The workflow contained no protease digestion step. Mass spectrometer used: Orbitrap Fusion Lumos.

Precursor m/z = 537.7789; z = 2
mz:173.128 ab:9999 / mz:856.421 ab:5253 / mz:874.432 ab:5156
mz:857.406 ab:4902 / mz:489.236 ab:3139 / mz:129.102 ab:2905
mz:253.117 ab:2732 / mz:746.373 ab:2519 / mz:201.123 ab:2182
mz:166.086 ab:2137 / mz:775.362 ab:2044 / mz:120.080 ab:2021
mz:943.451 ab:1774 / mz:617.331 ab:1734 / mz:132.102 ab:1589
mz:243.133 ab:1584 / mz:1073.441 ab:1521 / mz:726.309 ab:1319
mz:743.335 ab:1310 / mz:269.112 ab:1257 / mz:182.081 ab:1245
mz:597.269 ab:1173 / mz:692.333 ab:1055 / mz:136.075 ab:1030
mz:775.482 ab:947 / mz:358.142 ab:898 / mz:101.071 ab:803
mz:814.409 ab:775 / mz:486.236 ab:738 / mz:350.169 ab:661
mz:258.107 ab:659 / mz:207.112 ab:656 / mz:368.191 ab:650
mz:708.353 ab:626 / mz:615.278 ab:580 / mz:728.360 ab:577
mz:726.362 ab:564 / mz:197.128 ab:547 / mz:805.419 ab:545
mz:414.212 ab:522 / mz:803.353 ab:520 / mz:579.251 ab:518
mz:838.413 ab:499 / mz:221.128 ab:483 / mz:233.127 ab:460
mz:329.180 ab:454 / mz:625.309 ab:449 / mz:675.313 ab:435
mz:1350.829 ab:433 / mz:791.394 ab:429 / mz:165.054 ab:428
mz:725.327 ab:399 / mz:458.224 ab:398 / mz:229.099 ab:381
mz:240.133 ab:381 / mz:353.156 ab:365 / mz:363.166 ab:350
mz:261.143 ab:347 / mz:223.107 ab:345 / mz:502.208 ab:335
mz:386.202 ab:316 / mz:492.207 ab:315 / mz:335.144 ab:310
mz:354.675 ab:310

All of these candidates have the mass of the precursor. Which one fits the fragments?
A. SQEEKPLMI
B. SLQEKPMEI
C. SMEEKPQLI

Answer: B
b and y ion matches: 3 for A, 11 for B and 2 for C.

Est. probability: 99%
Peak annotations: 101.071 imm Q, 132.102 y1, 173.128 a2, 201.123 b2, 229.099 PM internal, 243.133 y2-18, 258.107 QE internal, 261.143 y2, 329.180 b3, 358.142 PME internal, 368.191 QEK-18 internal, 386.202 QEK internal, 458.224 b4, 486.236 EKPM internal, 489.236 y4, 617.331 y5, 728.360 y6-18, 746.373 y6, 814.409 b7, 856.421 y7-18, 857.406 y7-17, 874.432 y7, 943.451 b8